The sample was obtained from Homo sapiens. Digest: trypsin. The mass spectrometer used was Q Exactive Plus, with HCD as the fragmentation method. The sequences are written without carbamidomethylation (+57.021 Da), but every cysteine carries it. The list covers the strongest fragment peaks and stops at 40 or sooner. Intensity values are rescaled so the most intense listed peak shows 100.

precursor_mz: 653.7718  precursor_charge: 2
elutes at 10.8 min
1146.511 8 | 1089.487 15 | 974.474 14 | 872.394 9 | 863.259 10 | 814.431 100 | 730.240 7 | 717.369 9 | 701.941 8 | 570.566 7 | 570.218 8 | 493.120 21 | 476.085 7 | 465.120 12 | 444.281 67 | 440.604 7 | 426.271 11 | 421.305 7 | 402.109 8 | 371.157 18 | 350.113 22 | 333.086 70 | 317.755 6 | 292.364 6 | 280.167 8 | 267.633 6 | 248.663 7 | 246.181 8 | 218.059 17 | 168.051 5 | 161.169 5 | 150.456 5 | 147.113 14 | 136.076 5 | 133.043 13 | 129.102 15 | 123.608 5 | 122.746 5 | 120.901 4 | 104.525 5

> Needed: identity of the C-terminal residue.
Lysine, symbol K.

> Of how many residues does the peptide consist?
The peptide has 12 residues.

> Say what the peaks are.
m/z 147.113: y1 +K
m/z 246.181: y2 +V
m/z 444.281: y4 +PT
m/z 814.431: y8
m/z 1089.487: y10 +DC
m/z 1146.511: y11 +G
m/z 218.059: b2 +CG
m/z 333.086: b3 +D
m/z 493.120: b4 +C
m/z 863.259: b8
m/z 129.102: y1-18
m/z 426.271: y4-18
m/z 133.043: a1
m/z 465.120: a4
m/z 371.157: internal-PSAD

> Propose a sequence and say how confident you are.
{"CGDCPSADPTVK": "99%"}